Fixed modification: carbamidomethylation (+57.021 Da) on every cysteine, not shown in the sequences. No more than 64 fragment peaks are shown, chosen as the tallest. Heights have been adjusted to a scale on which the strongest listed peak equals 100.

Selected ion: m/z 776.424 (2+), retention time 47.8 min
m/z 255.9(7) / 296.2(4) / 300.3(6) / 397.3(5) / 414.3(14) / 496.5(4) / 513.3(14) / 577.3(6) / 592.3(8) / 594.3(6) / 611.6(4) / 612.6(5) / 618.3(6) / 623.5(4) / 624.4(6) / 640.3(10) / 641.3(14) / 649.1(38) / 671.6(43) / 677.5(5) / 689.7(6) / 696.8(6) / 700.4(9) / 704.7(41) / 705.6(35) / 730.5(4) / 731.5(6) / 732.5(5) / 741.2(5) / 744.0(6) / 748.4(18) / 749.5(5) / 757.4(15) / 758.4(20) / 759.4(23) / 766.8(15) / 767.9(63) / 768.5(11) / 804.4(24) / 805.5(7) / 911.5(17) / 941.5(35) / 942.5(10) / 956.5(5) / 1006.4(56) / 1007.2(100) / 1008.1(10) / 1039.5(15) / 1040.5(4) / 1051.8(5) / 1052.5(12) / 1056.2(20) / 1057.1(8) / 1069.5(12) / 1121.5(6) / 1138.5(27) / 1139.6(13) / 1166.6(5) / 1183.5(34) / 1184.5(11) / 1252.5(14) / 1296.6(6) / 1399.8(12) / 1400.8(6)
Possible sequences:
1) AALLNQHYQVNFK(+6): 0.99
Calculated mass: 1550.8301 Da; Bonds covered: 10 of 12; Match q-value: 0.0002
Identified fragments:
300.3 y2
397.3 y3-NH3
414.3 y3
513.3 y4
592.3 y9 2+
594.3 b6-NH3
623.5 y5-H2O
624.4 y5-NH3
641.3 y5
649.1 y10 2+
700.4 b12 2+
731.5 b7-NH3
748.4 b7
749.5 b7 isotope
767.9 parent-H2O 2+
804.4 y6
805.5 y6 isotope
911.5 b8
941.5 y7
942.5 y7 isotope
1039.5 b9
1040.5 b9 isotope
1052.5 y8-NH3
1069.5 y8
1121.5 b10-NH3
1138.5 b10
1139.6 b10 isotope
1166.6 y9-NH3
1183.5 y9
1184.5 y9 isotope
1296.6 y10
1399.8 b12
1400.8 b12 isotope

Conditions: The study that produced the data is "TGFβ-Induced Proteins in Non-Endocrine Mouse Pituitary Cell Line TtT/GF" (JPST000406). Sample organism: Mus musculus. Recorded for this sample: strain: TtT/GF; material: cultured cells; silac mix: vehicle (light) and TGFβ (heavy); fraction: fraction 23. Digestion enzyme: trypsin. The mass spectrometer was LTQ Orbitrap. Expect fragment mass errors of up to 0.5 m/z.